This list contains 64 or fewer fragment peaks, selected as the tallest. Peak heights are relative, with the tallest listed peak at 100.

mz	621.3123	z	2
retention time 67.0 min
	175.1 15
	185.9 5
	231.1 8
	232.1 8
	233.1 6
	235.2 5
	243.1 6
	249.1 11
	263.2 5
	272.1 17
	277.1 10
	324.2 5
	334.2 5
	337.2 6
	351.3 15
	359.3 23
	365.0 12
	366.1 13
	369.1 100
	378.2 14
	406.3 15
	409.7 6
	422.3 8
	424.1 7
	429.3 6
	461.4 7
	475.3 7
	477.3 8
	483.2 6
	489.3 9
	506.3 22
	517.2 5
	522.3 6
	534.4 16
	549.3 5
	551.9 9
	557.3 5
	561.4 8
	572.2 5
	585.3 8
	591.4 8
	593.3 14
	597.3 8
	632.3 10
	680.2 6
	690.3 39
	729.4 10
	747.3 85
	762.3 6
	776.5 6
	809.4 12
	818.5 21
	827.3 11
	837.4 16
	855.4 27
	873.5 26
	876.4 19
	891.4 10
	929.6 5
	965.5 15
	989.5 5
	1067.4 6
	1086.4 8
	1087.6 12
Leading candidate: EFFAGPSHPPR - 0.99
Calculated monoisotopic mass: 1240.5989 Da
Error: +9.0 ppm
Matched intensity: 60%
Cleavages seen: 9 of 10
Order taken from the database: E1-F2
Ions assigned:
	175.1 15 [y1]
	185.9 5 [?]
	231.1 8 [?]
	232.1 8 [?]
	233.1 6 [?]
	235.2 5 [?]
	243.1 6 [?]
	249.1 11 [a2]
	263.2 5 [?]
	272.1 17 [y2]
	277.1 10 [b2]
	324.2 5 [?]
	334.2 5 [?]
	337.2 6 [?]
	351.3 15 [y3-H2O]
	359.3 23 [?]
	365.0 12 [?]
	366.1 13 [?]
	369.1 100 [y3]
	378.2 14 [?]
	406.3 15 [b3-H2O]
	409.7 6 [y8^2+]
	422.3 8 [?]
	424.1 7 [b3]
	429.3 6 [?]
	461.4 7 [?]
	475.3 7 [?]
	477.3 8 [b4-H2O]
	483.2 6 [y9^2+]
	489.3 9 [y4-NH3]
	506.3 22 [y4]
	517.2 5 [?]
	522.3 6 [?]
	534.4 16 [b10^2+ or b5-H2O]
	549.3 5 [?]
	551.9 9 [?]
	557.3 5 [?]
	561.4 8 [?]
	572.2 5 [?]
	585.3 8 [?]
	591.4 8 [?]
	593.3 14 [y5]
	597.3 8 [?]
	632.3 10 [?]
	680.2 6 [?]
	690.3 39 [y6]
	729.4 10 [y7-H2O]
	747.3 85 [y7]
	762.3 6 [?]
	776.5 6 [?]
	809.4 12 [?]
	818.5 21 [y8]
	827.3 11 [?]
	837.4 16 [?]
	855.4 27 [b8-H2O]
	873.5 26 [b8]
	876.4 19 [?]
	891.4 10 [?]
	929.6 5 [?]
	965.5 15 [y9]
	989.5 5 [?]
	1067.4 6 [b10]
	1086.4 8 [?]
	1087.6 12 [?]

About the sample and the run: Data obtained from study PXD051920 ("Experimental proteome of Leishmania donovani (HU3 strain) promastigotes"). Species: Leishmania donovani. Recorded for this sample: strain: HU3; material: promastigote cells; time: mid-logarithmic growth phase; medium: RPMI with 10% fetal bovine serum and hemin. Proteolysis: trypsin. Instrument for these spectra: LTQ Orbitrap Velos. The fragment scans are low resolution (about ±0.5 m/z).